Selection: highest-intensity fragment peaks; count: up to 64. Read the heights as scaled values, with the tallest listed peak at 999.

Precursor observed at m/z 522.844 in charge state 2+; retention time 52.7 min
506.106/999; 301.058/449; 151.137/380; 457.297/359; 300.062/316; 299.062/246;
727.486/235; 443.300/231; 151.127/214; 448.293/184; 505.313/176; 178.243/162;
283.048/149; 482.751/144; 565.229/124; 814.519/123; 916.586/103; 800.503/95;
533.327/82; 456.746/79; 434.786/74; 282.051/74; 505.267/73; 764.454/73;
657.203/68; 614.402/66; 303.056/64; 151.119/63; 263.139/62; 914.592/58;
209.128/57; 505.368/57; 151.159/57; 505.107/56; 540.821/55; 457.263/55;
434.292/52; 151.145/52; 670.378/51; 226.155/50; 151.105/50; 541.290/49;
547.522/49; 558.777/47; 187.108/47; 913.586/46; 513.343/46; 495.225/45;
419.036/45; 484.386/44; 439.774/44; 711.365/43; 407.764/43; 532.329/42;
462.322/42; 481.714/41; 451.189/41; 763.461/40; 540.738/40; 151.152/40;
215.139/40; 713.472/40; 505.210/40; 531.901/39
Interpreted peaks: 209.128: b2-NH3; 226.155: b2; 407.764: b7^2+; 448.293: b8-H2O^2+; 457.297: b8^2+; 614.402: b5; 727.486: b6; 814.519: b7; 913.586: b8; 916.586: y8
Putative IDs:
1. KPKFILSVL: high
Modifications: none; Chemical formula: C52H89N11O11; Theoretical neutral mass: 1043.6743 Da; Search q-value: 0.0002; Species: Homo sapiens; Measured neutral mass: 1043.673 Da

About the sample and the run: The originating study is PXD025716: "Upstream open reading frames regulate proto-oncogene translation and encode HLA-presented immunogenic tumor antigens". Sample: Homo sapiens. The analysis was done without digesting the sample with a protease. MS2 fragmentation method: CID.